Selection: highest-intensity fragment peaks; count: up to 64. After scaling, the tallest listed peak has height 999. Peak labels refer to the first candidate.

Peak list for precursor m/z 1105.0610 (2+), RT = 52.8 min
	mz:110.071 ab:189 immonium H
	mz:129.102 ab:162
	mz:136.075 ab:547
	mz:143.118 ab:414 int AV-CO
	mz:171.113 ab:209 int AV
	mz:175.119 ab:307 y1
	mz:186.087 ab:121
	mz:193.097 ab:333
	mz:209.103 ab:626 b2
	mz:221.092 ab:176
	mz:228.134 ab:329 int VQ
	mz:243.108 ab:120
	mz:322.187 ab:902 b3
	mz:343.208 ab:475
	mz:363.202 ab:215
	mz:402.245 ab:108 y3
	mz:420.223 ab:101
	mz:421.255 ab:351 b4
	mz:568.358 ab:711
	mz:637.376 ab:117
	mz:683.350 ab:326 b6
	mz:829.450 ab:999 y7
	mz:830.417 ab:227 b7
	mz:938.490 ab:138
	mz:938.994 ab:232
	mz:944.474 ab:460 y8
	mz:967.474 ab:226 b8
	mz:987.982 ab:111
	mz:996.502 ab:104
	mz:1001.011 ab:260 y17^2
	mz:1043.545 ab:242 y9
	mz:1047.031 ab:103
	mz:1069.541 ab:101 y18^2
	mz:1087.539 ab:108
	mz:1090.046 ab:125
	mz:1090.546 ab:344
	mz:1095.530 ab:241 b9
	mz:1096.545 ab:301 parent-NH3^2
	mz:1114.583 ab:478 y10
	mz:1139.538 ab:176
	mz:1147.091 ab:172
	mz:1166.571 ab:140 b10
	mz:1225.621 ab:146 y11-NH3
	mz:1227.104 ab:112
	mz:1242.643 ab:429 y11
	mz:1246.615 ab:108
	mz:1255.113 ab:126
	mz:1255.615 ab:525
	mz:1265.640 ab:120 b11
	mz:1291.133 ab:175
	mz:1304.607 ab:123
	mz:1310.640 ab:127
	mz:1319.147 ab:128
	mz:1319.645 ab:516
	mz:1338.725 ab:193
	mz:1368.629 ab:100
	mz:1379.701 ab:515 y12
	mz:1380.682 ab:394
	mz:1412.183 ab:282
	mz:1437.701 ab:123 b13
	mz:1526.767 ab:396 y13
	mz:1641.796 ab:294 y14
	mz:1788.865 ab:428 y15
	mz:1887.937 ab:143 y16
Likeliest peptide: AHLVFDFHQAVDGLQEVQR (very high)
Mods: none; Calculated mass: 2208.1076 Da; Share of listed intensity explained: 57%; Bonds covered: 15 of 18; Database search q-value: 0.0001; From protein: Adenylosuccinate synthetase isozyme 1 (ADSS1, Q8N142); Protein positions: 134-152; Taxon: Homo sapiens; Neutral mass: 2208.107 Da

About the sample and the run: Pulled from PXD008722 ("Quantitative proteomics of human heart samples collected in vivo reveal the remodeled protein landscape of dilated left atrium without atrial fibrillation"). Sample from Homo sapiens. The sample: material: right atrium biopsy; clinical group: mitral valve regurgitation; fraction: 3. For digestion, trypsin was used. Instrument: Q Exactive; fragmentation: HCD.